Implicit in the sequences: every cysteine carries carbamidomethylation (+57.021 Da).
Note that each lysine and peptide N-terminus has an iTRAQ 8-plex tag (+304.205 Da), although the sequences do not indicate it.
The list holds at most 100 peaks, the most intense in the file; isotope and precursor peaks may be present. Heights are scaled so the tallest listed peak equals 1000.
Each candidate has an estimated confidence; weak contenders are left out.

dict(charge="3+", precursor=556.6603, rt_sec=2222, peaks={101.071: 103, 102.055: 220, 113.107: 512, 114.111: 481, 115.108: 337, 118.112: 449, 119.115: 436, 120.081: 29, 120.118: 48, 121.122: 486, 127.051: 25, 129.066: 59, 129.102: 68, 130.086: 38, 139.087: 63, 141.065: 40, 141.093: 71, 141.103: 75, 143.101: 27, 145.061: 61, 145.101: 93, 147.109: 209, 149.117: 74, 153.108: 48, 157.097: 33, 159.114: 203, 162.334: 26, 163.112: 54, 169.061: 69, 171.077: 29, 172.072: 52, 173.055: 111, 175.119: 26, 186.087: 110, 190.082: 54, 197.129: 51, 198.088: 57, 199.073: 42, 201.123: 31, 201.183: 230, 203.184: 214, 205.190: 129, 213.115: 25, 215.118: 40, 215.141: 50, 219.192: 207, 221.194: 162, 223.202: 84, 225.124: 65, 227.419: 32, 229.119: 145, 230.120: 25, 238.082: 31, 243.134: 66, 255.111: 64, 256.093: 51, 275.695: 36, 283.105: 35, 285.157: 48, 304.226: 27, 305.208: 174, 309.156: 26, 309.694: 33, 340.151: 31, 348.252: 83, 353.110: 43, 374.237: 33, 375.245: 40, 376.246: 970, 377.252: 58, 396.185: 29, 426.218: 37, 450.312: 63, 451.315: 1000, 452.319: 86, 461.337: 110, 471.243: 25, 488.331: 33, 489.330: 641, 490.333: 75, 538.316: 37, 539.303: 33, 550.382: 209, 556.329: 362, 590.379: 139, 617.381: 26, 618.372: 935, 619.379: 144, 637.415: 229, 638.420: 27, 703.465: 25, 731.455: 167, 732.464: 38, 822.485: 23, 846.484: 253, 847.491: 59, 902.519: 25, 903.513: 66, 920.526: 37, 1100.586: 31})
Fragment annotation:
* 451.315 = y1 +K
* 550.382 = y2 +V
* 275.695 = y2²⁺
* 637.415 = y3 +S
* 822.485 = y5 +GQ
* 376.246 = b1 +A
* 489.330 = b2 +L
* 618.372 = b3 +E
* 731.455 = b4 +L
* 846.484 = b5 +D
* 374.237 = y4-H2O²⁺
* 1100.586 = b8-H2O
* 348.252 = a1
* 461.337 = a2
* 590.379 = a3
* 703.465 = a4
* 145.061 = DG-CO internal
* 173.055 = DG internal
* 186.087 = GQ internal
* 201.123 = LD-CO internal
* 229.119 = LD internal
* 243.134 = LE internal
* 471.243 = LELD internal
* 101.071 = imm(Q)
* 102.055 = imm(E)
* 305.208 = whole tag
* 113.107 = reporter
* 114.111 = reporter
* 115.108 = reporter
* 118.112 = reporter
* 119.115 = reporter
* 120.118 = reporter
* 121.122 = reporter
* 230.120 = LD internal iso1
* 377.252 = b1 iso1
* 452.319 = y1 iso1
* 490.333 = b2 iso1
* 619.379 = b3 iso1
* 638.420 = y3 iso1
* 732.464 = b4 iso1
* 847.491 = b5 iso1
ID: ALELDGQSVK
Certainty: confident, 99%
Modifications: only the fixed ones
Chemical formula: C59[13C]14H126N18[15N]2O23
Calculated mass: 1666.9715 Da
Error: -7.4 ppm
Explained intensity: 70%
Bond coverage: 8 of 9
Source protein: E3 ubiquitin-protein ligase CHIP (STUB1, A0A452E6Z8)
Residues: 86-95
Species: Capra hircus

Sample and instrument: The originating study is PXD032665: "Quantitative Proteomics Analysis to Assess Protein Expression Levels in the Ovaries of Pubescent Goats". Organism: Capra hircus. Ovarian proteins extracted, trypsin digested, iTRAQ labelled and pooled; Easy-nLC 1200 C18 nano-LC (60 min gradient) coupled to Orbitrap Exploris 480, nano-ESI positive, data-dependent acquisition with HCD. The sample: strain: Anhui white goat; material: ovary; itraq mix: prepubertal and pubertal ovaries. The sample was digested using trypsin.